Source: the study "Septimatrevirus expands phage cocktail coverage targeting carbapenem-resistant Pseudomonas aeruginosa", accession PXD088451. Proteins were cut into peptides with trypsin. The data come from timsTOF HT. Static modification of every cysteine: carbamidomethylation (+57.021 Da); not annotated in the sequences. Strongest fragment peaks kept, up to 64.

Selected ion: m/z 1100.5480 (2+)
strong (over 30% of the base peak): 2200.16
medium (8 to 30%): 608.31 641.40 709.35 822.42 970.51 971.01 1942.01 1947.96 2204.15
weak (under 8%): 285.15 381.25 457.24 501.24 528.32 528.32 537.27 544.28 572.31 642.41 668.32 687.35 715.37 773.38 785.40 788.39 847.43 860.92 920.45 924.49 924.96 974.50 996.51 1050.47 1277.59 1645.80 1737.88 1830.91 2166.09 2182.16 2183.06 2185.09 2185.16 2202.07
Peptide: GVSLTNNSFEDLTLTAGQVSF
Confidence: good
Competing matches: none
Calculated mass: 2199.0695 Da
Mass error: +5.4 ppm
Explained intensity: 21%
Bond coverage: 7 of 20
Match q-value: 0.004
Residues the ladder does not order: G1-N6, N7-S8, E10-L14, G17-V19, S20-F21
Assigned peaks:
y5 537.27
b6 572.31
y6 608.31
y7 709.35
b8 773.38
b9 920.45
b16-H2O 1645.80
b18-H2O 1830.91
b19 1947.96